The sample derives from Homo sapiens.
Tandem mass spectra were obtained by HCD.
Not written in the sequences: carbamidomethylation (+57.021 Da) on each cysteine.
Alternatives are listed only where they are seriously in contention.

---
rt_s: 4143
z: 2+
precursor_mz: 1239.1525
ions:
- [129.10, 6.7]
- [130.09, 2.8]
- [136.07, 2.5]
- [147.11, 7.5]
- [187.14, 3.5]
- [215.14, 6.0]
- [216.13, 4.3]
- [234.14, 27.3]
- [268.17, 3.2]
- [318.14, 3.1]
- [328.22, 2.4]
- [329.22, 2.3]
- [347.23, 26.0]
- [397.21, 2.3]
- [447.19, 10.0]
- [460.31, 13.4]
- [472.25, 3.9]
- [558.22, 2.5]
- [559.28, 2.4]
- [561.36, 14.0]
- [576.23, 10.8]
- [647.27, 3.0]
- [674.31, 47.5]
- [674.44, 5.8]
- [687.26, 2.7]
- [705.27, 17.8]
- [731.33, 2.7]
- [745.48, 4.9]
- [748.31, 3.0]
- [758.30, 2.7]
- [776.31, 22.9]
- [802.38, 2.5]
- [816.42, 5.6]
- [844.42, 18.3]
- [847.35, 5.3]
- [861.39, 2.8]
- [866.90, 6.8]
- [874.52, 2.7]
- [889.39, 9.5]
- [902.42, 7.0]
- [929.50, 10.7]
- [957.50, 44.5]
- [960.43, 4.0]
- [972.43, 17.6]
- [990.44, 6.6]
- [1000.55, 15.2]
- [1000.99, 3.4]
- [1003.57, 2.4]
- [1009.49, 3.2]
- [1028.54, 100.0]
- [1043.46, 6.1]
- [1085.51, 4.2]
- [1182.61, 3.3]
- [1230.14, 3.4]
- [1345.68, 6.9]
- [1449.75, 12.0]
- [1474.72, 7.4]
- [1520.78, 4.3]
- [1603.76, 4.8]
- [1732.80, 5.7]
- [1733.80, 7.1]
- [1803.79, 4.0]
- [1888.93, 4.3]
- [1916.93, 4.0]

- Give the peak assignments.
  y1-18 = 129.10; y1-17 = 130.09; imm(Y) = 136.07; y1 = 147.11; internal LT-28 = 187.14; internal LT = 215.14; y2-18 = 216.13; y2 = 234.14; internal PGY = 318.14; internal LTI = 328.22; y3-18 = 329.22; y3 = 347.23; internal PGYE = 447.19; y4 = 460.31; b4 = 472.25; b5 = 559.28; y5 = 561.36; internal PGYEE = 576.23; b6 = 674.31; y6 = 674.44; internal PGYEEE = 705.27; b7 = 731.33; y7 = 745.48; b15(2+) = 802.38; a8 = 816.42; b8 = 844.42; b16(2+) = 866.90; y8 = 874.52; b17(2+) = 902.42; a9 = 929.50; b9 = 957.50; a10 = 1000.55; y9 = 1003.57; b19(2+) = 1009.49; b10 = 1028.54; b12 = 1182.61; parent-18(2+) = 1230.14; b13 = 1345.68; y13 = 1449.75; b14 = 1474.72; y14 = 1520.78; b15 = 1603.76; b16 = 1732.80; b16 13C = 1733.80; a18 = 1888.93; b18 = 1916.93

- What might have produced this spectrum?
    SREVSDGIIAPGYEEEALTILSK	99%

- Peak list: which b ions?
  b4, b5, b6, b7, b8, b9, b10, b12, b13, b14, b15, b16, b17, b18 and b19.

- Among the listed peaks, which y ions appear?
  y1, y2, y3, y4, y5, y6, y7, y8, y9, y13 and y14.

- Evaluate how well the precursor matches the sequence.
  The theoretical value, m/z 1239.1421, yields a relative error of +8.4 ppm.